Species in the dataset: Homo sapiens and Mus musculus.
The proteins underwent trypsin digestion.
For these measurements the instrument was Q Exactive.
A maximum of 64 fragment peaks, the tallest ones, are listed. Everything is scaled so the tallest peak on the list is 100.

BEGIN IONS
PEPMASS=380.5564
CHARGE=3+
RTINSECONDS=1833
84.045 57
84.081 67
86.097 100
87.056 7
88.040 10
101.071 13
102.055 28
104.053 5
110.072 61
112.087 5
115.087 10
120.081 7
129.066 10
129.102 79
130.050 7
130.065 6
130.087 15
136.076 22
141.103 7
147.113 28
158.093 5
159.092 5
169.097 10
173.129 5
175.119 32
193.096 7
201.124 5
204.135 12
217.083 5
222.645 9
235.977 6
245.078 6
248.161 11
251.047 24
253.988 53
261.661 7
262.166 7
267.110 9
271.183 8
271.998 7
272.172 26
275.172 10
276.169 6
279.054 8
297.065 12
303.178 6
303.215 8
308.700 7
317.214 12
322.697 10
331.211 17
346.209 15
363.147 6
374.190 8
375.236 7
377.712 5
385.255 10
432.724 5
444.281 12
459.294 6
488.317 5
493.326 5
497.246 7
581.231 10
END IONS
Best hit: KFGYGVLVTR (uncertain) / SGLKHELVTR (outside chance) / TVDKKHNLGK (outside chance)
The fragments do not clearly separate these candidates.
Annotated peaks for the first candidate:
mz,ion
84.081,imm(K-NH3)
86.097,imm(L/I)
112.087,imm(R-NH3)
120.081,imm(F)
136.076,imm(Y)
158.093,y1-NH3
175.119,y1
276.169,b2
375.236,y3
488.317,y4